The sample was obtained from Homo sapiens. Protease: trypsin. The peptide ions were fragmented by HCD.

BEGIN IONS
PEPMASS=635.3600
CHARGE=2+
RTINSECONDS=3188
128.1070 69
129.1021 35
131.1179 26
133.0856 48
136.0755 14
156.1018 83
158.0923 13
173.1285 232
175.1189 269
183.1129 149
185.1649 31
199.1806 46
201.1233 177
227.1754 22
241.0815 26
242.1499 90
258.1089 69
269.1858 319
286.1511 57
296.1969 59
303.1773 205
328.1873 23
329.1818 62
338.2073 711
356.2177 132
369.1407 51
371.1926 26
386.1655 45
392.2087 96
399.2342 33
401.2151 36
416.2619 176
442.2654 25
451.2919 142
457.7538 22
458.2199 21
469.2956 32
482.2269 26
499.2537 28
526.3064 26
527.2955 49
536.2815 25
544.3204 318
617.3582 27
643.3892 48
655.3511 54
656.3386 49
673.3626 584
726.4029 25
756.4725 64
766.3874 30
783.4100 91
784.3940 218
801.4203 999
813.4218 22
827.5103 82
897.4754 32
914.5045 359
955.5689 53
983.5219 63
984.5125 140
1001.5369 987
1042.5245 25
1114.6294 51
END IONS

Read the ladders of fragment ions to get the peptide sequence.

Taking the precursor at m/z 635.3600 with its charge of 2+, we get a neutral mass of 1268.705 Da.

Series: y; read from: C-terminus; start: water plus a proton (19.018):
y1 175.1189: +156.1011 = R
y2 303.1773: +128.0584 = Q
y3 416.2619: +113.0846 = L/I
y4 544.3204: +128.0585 = Q
y5 673.3626: +129.0422 = E
y6 801.4203: +128.0577 = Q
y7 914.5045: +113.0842 = L/I
y8 1001.5369: +87.0324 = S
y9 1114.6294: +113.0925 = L/I
Gap between the last y ion and the whole peptide (MH+): 155.08 = L/I with the terminal +42.01

b ladder, read from the N-terminal end, beginning with a proton (1.007):
b1 156.1018: +155.0945 = L/I with the terminal +42.01
b2 269.1858: +113.0840 = L/I
b3 356.2177: +87.0319 = S
b(n) 726.4029: +370.1852 = an unassigned stretch

The matched peptide is (ac)-LISLQEQLQR, calculated mass 1268.709 Da. Caveat: nothing in these steps tells L from I.

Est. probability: 99%
Ion assignments: 128.1070 a1+, 156.1018 b1+, 158.0923 y1-NH3+, 173.1285 int IS-CO, 175.1189 y1+, 183.1129 int IS-H2O, 201.1233 int IS, 242.1499 int LQ, 258.1089 int QE, 269.1858 b2+, 286.1511 y2-NH3+, 303.1773 y2+, 329.1818 int SLQ, 338.2073 b3-H2O+, 356.2177 b3+, 371.1926 int LQE, 386.1655 int QEQ, 392.2087 y6-H2O++, 399.2342 y3-NH3+, 401.2151 y6++, 416.2619 y3+, 442.2654 int ISLQ, 451.2919 b4-H2O+, 457.7538 y7++, 499.2537 int LQEQ, 526.3064 y4-H2O+, 527.2955 y4-NH3+, 544.3204 y4+, 655.3511 y5-H2O+, 656.3386 y5-NH3+, 673.3626 y5+, 726.4029 b6+, 783.4100 y6-H2O+, 784.3940 y6-NH3+, 801.4203 y6+, 897.4754 y7-NH3+, 914.5045 y7+, 983.5219 y8-H2O+, 984.5125 y8-NH3+, 1001.5369 y8+, 1114.6294 y9+